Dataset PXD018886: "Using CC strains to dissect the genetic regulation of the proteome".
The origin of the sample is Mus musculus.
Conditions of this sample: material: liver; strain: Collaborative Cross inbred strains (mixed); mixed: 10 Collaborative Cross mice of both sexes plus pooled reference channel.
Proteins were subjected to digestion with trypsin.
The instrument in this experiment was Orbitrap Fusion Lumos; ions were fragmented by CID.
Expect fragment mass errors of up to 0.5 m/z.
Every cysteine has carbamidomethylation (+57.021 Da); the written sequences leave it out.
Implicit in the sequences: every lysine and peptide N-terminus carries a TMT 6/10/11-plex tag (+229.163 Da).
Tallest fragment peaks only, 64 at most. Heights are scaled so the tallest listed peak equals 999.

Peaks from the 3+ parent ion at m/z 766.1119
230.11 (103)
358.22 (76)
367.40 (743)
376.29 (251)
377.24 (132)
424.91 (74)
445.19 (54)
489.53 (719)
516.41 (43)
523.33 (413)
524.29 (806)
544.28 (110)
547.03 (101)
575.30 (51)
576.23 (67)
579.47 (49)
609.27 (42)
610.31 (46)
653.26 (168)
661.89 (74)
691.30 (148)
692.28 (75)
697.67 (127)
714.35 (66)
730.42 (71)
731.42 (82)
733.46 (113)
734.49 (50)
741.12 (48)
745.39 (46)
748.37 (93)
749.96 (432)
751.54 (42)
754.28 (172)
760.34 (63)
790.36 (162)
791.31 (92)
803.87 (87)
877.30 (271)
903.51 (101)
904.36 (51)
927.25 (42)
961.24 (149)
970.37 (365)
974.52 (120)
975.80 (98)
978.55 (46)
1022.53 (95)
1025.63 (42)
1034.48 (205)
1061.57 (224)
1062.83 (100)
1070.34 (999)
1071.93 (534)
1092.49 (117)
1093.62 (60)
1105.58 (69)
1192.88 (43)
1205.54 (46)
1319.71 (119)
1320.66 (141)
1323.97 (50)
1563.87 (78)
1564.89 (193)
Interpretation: QSVFVLAMVDEDKK, confident
Elemental formula: C95[13C]12H177N20[15N]3O29S; Calculated mass: 2295.3117 Da; Mass error: +0.9 ppm; Explained intensity: 47%; Cleavages seen: 13 of 13; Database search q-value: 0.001; Taxon: Mus musculus; Neutral mass: 2295.314 Da; Order not shown by the fragments: none
Ions assigned: 376.29 (y_1), 733.46 (y_2), 367.40 (y_2++), 424.91 (y_3++), 489.53 (y_4++), 1092.49 (y_5), 547.03 (y_5++), 661.89 (y_7++), 697.67 (y_8++), 754.28 (y_9++), 803.87 (y_10++), 877.30 (y_11++), 970.37 (y_13++), 445.19 (b_2), 544.28 (b_3), 691.30 (b_4), 790.36 (b_5), 903.51 (b_6), 974.52 (b_7), 1105.58 (b_8), 1319.71 (b_10), 1563.87 (b_12), 516.41 (a_3), 653.26 (y_7-NH3++ or y_7-H2O++), 961.24 (b_13++ or y_13-H2O++), 692.28 (b_4 isotope), 734.49 (y_2 isotope), 791.31 (b_5 isotope), 904.36 (b_6 isotope), 1093.62 (y_5 isotope)